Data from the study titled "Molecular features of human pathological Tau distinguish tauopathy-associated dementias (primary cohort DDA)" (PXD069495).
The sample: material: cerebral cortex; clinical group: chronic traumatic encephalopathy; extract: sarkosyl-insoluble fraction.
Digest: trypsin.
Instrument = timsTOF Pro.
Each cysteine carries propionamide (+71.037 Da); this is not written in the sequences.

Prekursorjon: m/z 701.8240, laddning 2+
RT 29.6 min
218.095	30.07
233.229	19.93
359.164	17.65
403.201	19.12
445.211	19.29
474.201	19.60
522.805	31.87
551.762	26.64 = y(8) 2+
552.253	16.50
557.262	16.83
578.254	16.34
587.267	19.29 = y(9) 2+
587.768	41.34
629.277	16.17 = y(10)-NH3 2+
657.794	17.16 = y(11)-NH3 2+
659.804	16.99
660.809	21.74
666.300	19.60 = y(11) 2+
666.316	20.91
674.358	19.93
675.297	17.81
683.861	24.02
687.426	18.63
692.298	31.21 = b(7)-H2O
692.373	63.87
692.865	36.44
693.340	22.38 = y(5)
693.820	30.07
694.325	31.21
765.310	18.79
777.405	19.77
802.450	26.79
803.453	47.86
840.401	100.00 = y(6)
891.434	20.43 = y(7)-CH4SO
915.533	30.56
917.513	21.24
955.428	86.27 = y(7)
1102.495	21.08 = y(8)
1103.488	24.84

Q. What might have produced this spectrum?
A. AGTAFDFENM(+15.99)KR
Probability: 0.99

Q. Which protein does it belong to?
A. Rab GDP dissociation inhibitor alpha (GDI1, P31150), residues 425 to 436.

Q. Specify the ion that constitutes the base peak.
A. The ion y(6) gives the peak at m/z 840.401; it corresponds to the last 6 residues (FENMKR), charge 1+.

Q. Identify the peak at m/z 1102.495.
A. m/z 1102.495 is labelled y(8), which refers to the last 8 residues (FDFENMKR), charge 1+.

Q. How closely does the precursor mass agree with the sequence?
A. The deviation from the calculated m/z of 701.8246 is -0.9 ppm.